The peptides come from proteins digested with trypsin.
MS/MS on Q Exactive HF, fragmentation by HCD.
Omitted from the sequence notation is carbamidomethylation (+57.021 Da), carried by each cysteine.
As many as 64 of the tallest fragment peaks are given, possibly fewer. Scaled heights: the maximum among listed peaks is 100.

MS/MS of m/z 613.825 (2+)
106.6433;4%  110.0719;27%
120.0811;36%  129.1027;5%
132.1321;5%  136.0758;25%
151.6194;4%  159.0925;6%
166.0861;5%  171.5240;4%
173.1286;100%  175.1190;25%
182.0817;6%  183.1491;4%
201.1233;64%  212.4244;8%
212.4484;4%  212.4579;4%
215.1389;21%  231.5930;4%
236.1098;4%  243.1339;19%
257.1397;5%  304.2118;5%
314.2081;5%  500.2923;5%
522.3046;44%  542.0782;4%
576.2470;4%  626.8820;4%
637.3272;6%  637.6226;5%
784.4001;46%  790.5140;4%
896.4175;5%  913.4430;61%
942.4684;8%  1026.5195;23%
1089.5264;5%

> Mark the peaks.
mz,ion
120.0811,imm(F)
173.1286,a2
175.1190,y1
201.1233,b2
215.1389,internal IE-CO
243.1339,internal IE
314.2081,b3
522.3046,y4
637.3272,y5
784.4001,y6
896.4175,y7-NH3
913.4430,y7
1026.5195,y8

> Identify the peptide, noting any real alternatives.
SLIEFDTFVR (confidence 99%)

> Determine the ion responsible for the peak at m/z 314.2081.
mz=314.2081; ion=b3; description=the first 3 residues (SLI), charge 1+